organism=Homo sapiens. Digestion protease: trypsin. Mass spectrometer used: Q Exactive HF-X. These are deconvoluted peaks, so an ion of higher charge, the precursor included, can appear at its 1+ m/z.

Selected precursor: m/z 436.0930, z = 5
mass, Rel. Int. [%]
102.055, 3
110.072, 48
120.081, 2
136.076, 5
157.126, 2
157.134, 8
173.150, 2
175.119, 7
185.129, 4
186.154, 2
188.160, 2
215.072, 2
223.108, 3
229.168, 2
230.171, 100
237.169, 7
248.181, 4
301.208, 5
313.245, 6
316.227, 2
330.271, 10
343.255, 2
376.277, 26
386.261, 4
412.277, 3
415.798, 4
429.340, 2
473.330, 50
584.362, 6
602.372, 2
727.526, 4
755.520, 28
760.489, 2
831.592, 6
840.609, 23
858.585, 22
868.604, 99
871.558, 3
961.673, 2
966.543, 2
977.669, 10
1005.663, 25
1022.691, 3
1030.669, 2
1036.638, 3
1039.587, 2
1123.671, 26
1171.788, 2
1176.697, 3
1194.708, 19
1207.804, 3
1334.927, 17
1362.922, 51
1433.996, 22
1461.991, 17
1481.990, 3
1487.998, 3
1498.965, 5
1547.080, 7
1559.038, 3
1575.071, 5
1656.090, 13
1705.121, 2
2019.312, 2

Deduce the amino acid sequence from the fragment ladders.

The 5+ precursor ion, m/z 436.0930, has neutral mass 2175.429 Da.

Beginning at water plus a proton (19.018), read the y ions from the C-terminus:
y1 376.277: +357.259 = K(+229.16)
y2 473.330: +97.053 = P
y3 602.372: +129.042 = E
y ion 1171.788: +569.416 = a gap that this step does not resolve
Last y ion to whole peptide (MH+): 1004.65 = a gap that this step does not resolve

For the b series, read from the N-terminus and start from a proton (1.007):
b1 301.208: +300.201 = A with the terminal +229.16
b3 755.520: +454.312 = possibly K(+229.16) + P (order not shown)
b4 868.604: +113.084 = L/I
b5 1005.663: +137.059 = H
b6 1362.922: +357.259 = K(+229.16)
b7 1461.991: +99.069 = V
b8 1575.071: +113.080 = L/I
The gap from the last b ion to the whole peptide (MH+, less water) is 583.35, which corresponds to a gap that this step does not resolve

Partial sequence: [TMT6plex]-A[454.312 Da]LHK[TMT6plex]VLEPK[TMT6plex]. L is written for L/I.

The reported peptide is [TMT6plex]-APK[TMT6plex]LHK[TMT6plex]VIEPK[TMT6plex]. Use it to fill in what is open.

The gap of 454.312 is PK[TMT6plex], calculated 454.311.
Its calculated mass is 2175.428 Da, and the precursor gives 2175.429.

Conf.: almost certain, 99%
Peak assignments: 230.171 cleaved tag, 868.604 b4, 1362.922 b6, 473.330 y2, 110.072 imm(H), 755.520 b3, 376.277 y1, 1005.663 b5, 840.609 a4, 1433.996 a7, 1461.991 b7, 1334.927 a6, 977.669 a5, 1547.080 a8, 237.169 y2++, 584.362 y3-H2O, 301.208 b1, 1575.071 b8, 727.526 a3, 102.055 imm(E), 602.372 y3, 1171.788 y6